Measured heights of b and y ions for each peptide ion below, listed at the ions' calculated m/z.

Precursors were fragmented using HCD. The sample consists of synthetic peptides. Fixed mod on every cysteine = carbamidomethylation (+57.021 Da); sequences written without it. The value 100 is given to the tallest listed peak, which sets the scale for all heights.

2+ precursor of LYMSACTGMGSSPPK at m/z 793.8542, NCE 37
(147.11 8.1%) y1
(244.17 28.7%) y2
(277.15 42.3%) b2
(341.22 100.0%) y3
(428.25 13.9%) y4
(495.23 1.3%) b4
(515.28 4.5%) y5
(572.30 13.0%) y6
(703.34 4.5%) y7
(760.37 16.5%) y8
(861.41 15.7%) y9
(1021.44 13.7%) y10
(1092.48 9.0%) y11
(1179.51 14.4%) y12
(1310.55 7.6%) y13

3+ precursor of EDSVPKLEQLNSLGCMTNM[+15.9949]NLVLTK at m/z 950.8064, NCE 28
(147.11 34.9%) y1
(245.08 13.5%) b2
(248.16 74.1%) y2
(332.11 26.3%) b3
(361.24 100.0%) y3
(431.18 19.9%) b4
(460.31 46.1%) y4
(670.84 22.1%) b12++
(687.44 17.1%) y6
(834.48 20.4%) y7
(948.52 38.3%) y8
(1049.57 46.9%) y9
(1139.59 18.1%) b10
(1180.61 32.9%) y10
(1253.64 18.2%) b11
(1340.64 26.7%) y11
(1397.66 35.7%) y12

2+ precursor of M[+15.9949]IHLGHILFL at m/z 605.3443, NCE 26
(132.10 4.3%) y1
(261.13 1.4%) b2
(279.17 46.7%) y2
(353.18 17.0%) b6++
(392.25 5.5%) y3
(398.19 5.7%) b3
(409.72 70.0%) b7++
(466.26 100.0%) b8++
(475.28 5.9%) y8++
(505.34 1.5%) y4
(511.27 5.1%) b4
(539.80 59.1%) b9++
(568.29 2.0%) b5
(642.40 1.0%) y5
(699.42 3.3%) y6
(705.35 38.8%) b6
(812.50 3.3%) y7
(818.43 36.3%) b7
(931.52 46.5%) b8
(949.56 12.1%) y8
(1078.59 3.8%) b9

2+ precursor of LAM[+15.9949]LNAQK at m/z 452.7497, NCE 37
(147.11 60.3%) y1
(185.13 90.3%) b2
(275.17 46.9%) y2
(287.17 1.1%) y5++
(332.16 43.5%) b3
(346.21 75.3%) y3
(360.69 6.1%) y6++
(396.21 2.3%) y7++
(445.25 3.7%) b4
(460.25 87.3%) y4
(573.34 100.0%) y5
(720.37 38.5%) y6
(791.41 31.2%) y7